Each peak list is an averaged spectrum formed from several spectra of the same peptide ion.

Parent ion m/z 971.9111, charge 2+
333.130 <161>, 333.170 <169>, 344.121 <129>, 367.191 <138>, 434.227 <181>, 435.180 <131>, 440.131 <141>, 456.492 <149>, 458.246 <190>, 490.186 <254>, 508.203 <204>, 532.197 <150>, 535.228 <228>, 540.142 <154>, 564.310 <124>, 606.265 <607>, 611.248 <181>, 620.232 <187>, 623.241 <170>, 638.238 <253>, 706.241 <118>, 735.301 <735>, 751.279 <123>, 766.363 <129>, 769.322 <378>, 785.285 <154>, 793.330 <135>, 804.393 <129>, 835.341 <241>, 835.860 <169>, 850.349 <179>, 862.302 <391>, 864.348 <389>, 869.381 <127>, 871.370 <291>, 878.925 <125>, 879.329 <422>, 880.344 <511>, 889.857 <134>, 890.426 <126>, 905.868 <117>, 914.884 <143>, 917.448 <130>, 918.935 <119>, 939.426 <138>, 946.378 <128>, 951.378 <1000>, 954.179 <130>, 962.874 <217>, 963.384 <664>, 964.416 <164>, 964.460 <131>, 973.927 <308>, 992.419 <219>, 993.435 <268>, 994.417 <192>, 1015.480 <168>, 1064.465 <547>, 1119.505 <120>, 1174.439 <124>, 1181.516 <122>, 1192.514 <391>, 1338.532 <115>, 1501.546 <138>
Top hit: N(deam)SASFENQLSEEASDADK (prob. 85%); else NSASFEN(deam)QLSEEASDADK (prob. 10%)
Same sequence; the site is what is uncertain.
Mods: deamidation on N1 | Monoisotopic mass: 1941.8076 Da | Matched intensity: 51% | Bonds covered: 10 of 17
Ions assigned for the first candidate: 333.170 -> y_3, 535.228 -> y_5, 606.265 -> y_6, 735.301 -> y_7, 864.348 -> y_8, 951.378 -> y_9, 1064.465 -> y_10, 1192.514 -> y_11, 835.341 -> y_15^2, 508.203 -> b_5, 751.279 -> b_7, 879.329 -> b_8, 992.419 -> b_9, 905.868 -> y_17-17^2, 490.186 -> b_5-18, 862.302 -> b_8-17, 964.416 -> a_9, 962.874 -> p-18^2, 963.384 -> p-17^2, 435.180 -> ASFE internal, 993.435 -> b_9 isotope

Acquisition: organism=Zea mays. Acquired with CID fragmentation.